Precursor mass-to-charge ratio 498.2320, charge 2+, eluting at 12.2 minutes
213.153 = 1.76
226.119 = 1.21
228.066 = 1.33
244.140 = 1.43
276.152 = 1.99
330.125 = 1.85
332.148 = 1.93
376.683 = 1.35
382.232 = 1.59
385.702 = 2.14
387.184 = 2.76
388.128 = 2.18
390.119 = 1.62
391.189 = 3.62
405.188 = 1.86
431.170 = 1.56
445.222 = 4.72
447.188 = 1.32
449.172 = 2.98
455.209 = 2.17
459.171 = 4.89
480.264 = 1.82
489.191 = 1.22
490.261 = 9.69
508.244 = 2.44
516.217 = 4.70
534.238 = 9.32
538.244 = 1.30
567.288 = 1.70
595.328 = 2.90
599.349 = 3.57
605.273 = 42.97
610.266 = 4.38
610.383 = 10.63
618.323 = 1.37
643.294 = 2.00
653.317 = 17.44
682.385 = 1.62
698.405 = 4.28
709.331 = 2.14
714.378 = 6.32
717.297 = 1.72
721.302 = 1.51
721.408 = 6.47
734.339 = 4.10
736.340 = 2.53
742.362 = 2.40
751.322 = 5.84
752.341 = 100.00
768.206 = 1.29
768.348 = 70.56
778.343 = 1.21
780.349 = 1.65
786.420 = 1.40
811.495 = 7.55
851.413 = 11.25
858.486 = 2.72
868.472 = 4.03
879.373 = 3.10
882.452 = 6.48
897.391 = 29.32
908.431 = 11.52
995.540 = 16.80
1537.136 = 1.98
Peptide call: SGVFAEEEK
ID confidence: secure, 99%
Could also be: n/a
Mods: none | Species: Periconia digitata | Residues whose order the peaks leave open: E8-K9
Assignments:
752.341 y6
605.273 y5
908.431 y8
851.413 y7
534.238 y4
459.171 internal-AEEE
734.339 y6-18
391.189 b4
387.184 y3-18
276.152 y2
330.125 internal-AEE
226.119 b3-18
Probably co-isolated: VEDYVTDR [z=2] - y4 490.261, y5 653.317, y6 768.348, y7 897.391

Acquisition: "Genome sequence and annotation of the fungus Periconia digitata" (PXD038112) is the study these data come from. Sample: Periconia digitata. Proteomic data were generated to support genome annotation of the fungus Periconia digitata, grown in several liquid media. Mycelium proteins were extracted sequentially with different buffers and analysed by LC-MS/MS. Conditions of this sample: strain: Y3 (CNCM I-4278); material: mycelium. The proteins underwent trypsin digestion. Data were collected on timsTOF Pro.